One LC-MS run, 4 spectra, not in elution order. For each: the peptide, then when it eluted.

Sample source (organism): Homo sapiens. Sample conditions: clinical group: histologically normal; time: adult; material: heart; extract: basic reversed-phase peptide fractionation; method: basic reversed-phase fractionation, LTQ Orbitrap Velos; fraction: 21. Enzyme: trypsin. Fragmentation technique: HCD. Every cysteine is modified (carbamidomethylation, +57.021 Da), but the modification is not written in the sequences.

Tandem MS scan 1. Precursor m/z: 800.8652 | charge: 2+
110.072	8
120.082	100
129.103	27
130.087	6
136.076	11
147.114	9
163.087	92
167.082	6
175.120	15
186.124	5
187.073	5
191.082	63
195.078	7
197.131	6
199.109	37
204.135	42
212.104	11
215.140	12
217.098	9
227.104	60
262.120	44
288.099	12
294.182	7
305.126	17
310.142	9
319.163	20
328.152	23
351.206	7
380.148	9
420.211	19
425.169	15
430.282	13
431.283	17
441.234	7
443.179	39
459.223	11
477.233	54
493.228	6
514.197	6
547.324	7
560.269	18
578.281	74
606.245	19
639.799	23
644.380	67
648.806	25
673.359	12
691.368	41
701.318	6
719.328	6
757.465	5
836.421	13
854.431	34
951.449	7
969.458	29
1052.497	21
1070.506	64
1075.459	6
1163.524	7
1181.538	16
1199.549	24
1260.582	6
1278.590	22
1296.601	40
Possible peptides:
1) (carb)-FNPETDYLTGTDGK [0.99]
Assigned peaks: imm(F) (120.082); a1 (163.087); y6 (578.281); y10 (1070.506); b1 (191.082); int PE (227.104); y5 (477.233); y2 (204.135); y7 (691.368); y12 (1296.601); int PETD (443.179); int PE-CO (199.109); y8 (854.431); y9 (969.458); y1-H2O (129.103); y12++ (648.806); y11 (1199.549); int PET (328.152); y12-H2O++ (639.799); y12-H2O (1278.590); y10-H2O (1052.497); y3 (319.163); y4 (420.211); int PETDY (606.245); y6-H2O (560.269); b2 (305.126); y11-H2O (1181.538); y8-H2O (836.421); y7-H2O (673.359); b2-NH3 (288.099); int LT (215.140); int NP (212.104); imm(Y) (136.076); y5-H2O (459.223); int PET-H2O (310.142); int TDY (380.148); y1 (147.114); y9-H2O (951.449); int PETDYL (719.328); b4-NH3 (514.197); y1-NH3 (130.087); int LT-H2O (197.131); y2-H2O (186.124)
Eluted at 51.8 min

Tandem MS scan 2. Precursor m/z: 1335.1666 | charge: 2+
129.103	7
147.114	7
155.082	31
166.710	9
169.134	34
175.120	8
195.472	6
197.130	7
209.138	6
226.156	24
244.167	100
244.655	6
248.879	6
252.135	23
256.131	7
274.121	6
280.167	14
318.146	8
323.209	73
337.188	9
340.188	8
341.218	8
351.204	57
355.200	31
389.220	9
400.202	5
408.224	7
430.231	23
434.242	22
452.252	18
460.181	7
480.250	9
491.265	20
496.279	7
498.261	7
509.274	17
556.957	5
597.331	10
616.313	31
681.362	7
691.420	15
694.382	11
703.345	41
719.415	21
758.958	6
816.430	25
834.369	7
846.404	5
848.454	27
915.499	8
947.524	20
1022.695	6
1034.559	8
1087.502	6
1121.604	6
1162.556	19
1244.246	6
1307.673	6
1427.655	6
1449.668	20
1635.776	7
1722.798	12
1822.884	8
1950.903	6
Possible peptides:
1) PGPVTGPIEVSSVSAESCVLSWGEPK [0.99]
Assigned peaks: y2 (244.167); a4 (323.209); b4 (351.204); y6 (703.345); int PV-CO (169.134); y5 (616.313); y3-H2O (355.200); b2 (155.082); b9 (848.454); y7 (816.430); y2-H2O (226.156); y4 (430.231); b3 (252.135); b5-H2O (434.242); b8 (719.415); b6-H2O (491.265); b10 (947.524); y13 (1449.668); y10 (1162.556); b5 (452.252); b6 (509.274); a8 (691.420); y16 (1722.798); y8 (915.499); int PIE (340.188); b11 (1034.559); y1-H2O (129.103); int TGP (256.131); int PV (197.130); y15 (1635.776); y1 (147.114); int SWGE (460.181); y18 (1950.903); int SW (274.121)
Eluted at 69.2 min

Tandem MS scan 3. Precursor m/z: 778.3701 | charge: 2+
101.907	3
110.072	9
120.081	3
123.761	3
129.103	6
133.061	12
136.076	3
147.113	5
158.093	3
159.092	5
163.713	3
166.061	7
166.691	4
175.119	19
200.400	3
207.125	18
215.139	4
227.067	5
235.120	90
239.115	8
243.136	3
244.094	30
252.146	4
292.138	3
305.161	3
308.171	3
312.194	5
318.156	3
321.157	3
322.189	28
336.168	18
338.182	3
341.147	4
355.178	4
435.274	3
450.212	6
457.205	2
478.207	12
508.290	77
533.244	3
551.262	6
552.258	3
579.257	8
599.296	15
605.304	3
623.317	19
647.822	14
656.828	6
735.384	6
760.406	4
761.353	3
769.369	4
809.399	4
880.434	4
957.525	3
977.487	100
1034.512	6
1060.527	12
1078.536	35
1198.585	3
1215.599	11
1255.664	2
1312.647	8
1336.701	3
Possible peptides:
1) DQPHTPAWN(deam)AVYR [0.99]
Assigned peaks: y8 (977.487); int PH (235.120); y4 (508.290); y9 (1078.536); b2 (244.094); y5 (623.317); y1 (175.119); int PHT (336.168); int PH-CO (207.125); y10-H2O++ (599.296); y11-H2O++ (647.822); y9-H2O (1060.527); b4 (478.207); y10 (1215.599); imm(H) (110.072); int HT (239.115); b5 (579.257); y11 (1312.647); a4 (450.212); y11++ (656.828); a5 (551.262); imm(W) (159.092); b2-NH3 (227.067); y7 (880.434); y6 (809.399); parent-H2O++ (769.369); b3 (341.147); int PAW (355.178); int PHT-H2O (318.156); y2 (338.182); y2-NH3 (321.157); y1-NH3 (158.093); imm(Y) (136.076)
Eluted at 36.2 min

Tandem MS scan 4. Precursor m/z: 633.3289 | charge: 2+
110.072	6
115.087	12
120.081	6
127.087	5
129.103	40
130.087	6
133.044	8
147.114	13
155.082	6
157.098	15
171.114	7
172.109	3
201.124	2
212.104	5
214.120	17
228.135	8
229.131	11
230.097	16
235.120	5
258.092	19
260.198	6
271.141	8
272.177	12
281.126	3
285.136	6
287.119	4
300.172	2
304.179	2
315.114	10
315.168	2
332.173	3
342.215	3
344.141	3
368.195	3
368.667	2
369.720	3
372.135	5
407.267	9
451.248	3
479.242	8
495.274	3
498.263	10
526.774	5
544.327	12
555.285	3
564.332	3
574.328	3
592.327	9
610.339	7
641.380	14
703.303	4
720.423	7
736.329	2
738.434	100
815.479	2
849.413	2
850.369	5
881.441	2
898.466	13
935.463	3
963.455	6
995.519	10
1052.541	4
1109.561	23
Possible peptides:
1) (carb)-LGGPCPPHFLK [0.99]
Assigned peaks: y6 (738.434); a1 (129.103); y10 (1109.561); int PC (258.092); b2 (214.120); int PC-CO (230.097); b1 (157.098); y5 (641.380); y7 (898.466); y1 (147.114); y4 (544.327); y8 (995.519); y8++ (498.263); int GPC (315.114); int PPHFL (592.327); y3 (407.267); int PPHF (479.242); b3 (271.141); imm(C(cam)) (133.044); int GP (155.082); y2 (260.198); y1-NH3 (130.087); int HF (285.136); imm(H) (110.072); imm(F) (120.081); int GP-CO (127.087); int GGP (212.104); int GGPC (372.135); int PH (235.120); y9++ (526.774); y9 (1052.541); int PPH (332.173); b4 (368.195); y6++ (369.720); y10++ (555.285); int PHFL (495.274); y7-NH3 (881.441); int PCPPHF (736.329)
Eluted at 45.8 min